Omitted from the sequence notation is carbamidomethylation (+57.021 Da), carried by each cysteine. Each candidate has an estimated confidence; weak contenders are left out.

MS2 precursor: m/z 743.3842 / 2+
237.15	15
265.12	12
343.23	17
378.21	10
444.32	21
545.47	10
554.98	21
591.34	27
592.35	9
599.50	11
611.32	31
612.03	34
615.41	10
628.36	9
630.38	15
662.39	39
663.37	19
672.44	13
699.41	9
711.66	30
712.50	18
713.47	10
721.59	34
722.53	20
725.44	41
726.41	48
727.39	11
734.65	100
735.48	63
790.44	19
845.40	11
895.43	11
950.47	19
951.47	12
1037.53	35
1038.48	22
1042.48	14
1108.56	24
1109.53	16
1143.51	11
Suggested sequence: TYLASCKAFTPAR (confidence 99%)
Formula: C66H104N18O19S | Theoretical neutral mass: 1484.7446 Da | Measured neutral mass: 1484.754 Da | Specificity: one end was not made by the enzyme | Stretches of unproven order: T1-Y2, P11-R13
Peak identities:
734.65	parent-H2O++
662.39	y6+
1037.53	y9+
611.32	y11++
591.34	y5+
1108.56	y10+
1038.48	y9+ isotope
444.32	y4+
554.98	y10++
950.47	y8+
790.44	y7+
663.37	y6+ isotope
343.23	y3+
1109.53	y10+ isotope
237.15	a2+
1042.48	b9+
265.12	b2+
951.47	y8+ isotope
895.43	b8+
1143.51	b10+
378.21	b3+
592.35	y5+ isotope

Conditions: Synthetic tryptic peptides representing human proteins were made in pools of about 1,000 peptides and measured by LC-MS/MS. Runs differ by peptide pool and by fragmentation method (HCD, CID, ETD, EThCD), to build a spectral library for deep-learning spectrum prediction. Sample details: run type: standard; material: synthetic tryptic peptide pool. Spectra from Orbitrap Fusion ETD, fragmentation method CID. Fragment m/z values are accurate only to about 0.5. The sample consists of synthetic peptides.